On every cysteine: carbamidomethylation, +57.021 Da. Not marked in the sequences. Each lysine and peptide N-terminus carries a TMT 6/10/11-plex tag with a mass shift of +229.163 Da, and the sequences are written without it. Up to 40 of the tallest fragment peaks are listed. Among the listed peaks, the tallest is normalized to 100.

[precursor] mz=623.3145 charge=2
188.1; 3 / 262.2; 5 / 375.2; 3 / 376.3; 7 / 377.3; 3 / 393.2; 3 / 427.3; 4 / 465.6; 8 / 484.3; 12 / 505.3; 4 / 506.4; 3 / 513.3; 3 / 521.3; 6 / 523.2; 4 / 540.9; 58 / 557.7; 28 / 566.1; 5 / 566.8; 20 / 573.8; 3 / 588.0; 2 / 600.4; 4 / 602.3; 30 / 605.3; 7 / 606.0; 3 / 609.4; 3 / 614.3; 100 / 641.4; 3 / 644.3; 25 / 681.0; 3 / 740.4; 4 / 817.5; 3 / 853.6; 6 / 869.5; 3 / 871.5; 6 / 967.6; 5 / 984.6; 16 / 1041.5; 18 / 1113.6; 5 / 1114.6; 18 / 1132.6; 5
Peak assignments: 262.2 = y2 +GW, 375.2 = y3 +L, 644.3 = y6 +PGD, 602.3 = b2 +WW, 871.5 = b5 +PGD, 984.6 = b6 +L, 1041.5 = b7 +G, 188.1 = y1-NH3, 853.6 = b5-H2O, 614.3 = parent-H2O++
Match: WWPGDLGW
ID confidence: fairly confident, 95%
Calculated monoisotopic mass: 1244.6181 Da | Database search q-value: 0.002 | Species: Rattus norvegicus | Precursor neutral mass: 1244.614 Da | Specificity: one end was not made by the enzyme

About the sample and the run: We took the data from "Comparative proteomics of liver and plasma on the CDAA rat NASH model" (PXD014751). Sample origin: Rattus norvegicus. Digestion of the proteins employed trypsin. MS2 spectra: CID, acquired on Orbitrap Fusion Lumos. Low-resolution MS/MS; allow 0.5 m/z on fragment masses.